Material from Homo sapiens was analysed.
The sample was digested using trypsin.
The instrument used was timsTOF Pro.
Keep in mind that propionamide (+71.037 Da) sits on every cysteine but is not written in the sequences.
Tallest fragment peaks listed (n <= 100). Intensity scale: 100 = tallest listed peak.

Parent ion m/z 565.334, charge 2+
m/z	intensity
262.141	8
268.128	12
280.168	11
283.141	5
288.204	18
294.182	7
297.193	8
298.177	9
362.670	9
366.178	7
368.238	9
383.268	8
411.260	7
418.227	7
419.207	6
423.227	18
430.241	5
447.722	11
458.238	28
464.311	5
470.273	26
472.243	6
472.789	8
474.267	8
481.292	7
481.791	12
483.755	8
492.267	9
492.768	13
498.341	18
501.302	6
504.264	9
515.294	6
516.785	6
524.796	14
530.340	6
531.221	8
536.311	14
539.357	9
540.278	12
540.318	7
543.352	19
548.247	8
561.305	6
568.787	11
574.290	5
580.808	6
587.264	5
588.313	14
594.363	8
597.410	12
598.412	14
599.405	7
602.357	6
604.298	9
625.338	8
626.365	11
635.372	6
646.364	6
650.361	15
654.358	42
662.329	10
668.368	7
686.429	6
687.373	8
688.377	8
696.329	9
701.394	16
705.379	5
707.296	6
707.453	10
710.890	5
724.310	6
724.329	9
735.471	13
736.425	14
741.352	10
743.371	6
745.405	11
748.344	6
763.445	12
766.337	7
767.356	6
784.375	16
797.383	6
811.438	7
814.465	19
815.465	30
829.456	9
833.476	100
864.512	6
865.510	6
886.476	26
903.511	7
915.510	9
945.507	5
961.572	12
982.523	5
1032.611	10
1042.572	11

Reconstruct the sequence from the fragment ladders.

For the precursor at m/z 565.334 in charge state 2+, the neutral mass is 1128.653 Da.

y series, reading in from the C-terminus, initial value water plus a proton (19.018):
y? 423.227: +404.209 = an open gap
y? 536.311: +113.084 = L/I
y? 635.372: +99.061 = V
y? 736.425: +101.053 = T
y? 833.476: +97.051 = P
y? 961.572: +128.096 = K
y? 1032.611: +71.039 = A
Between the last y ion and the whole peptide (MH+): 97.05 = P

Starting from a proton (1.007), the b series reads from the N-terminus:
b? 297.193: +296.186 = an open gap
b? 594.363: +297.170 = an open gap
b? 707.453: +113.090 = L/I
Delta (MH+ - H2O - last b): 404.20 = an open gap

These steps get as far as PAKPTVL(404.209 Da), leaving the gaps open. Read L as L or I.

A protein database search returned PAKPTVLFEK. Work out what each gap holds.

404.209 Da is FEK, whose residues add up to 404.206.
The peptide's calculated mass is 1128.654 Da.

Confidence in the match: near certain
What each peak is: y3 (423.227); y4 (536.311); y5 (635.372); y6 (736.425); y7 (833.476); y8 (961.572); y8(2+) (481.292); y9 (1032.611); b3 (297.193); b6 (594.363); b7 (707.453); y7-H2O (815.465); b3-NH3 (280.168); internal PTV (298.177); internal PTVL (411.260); internal PTVLFE (687.373)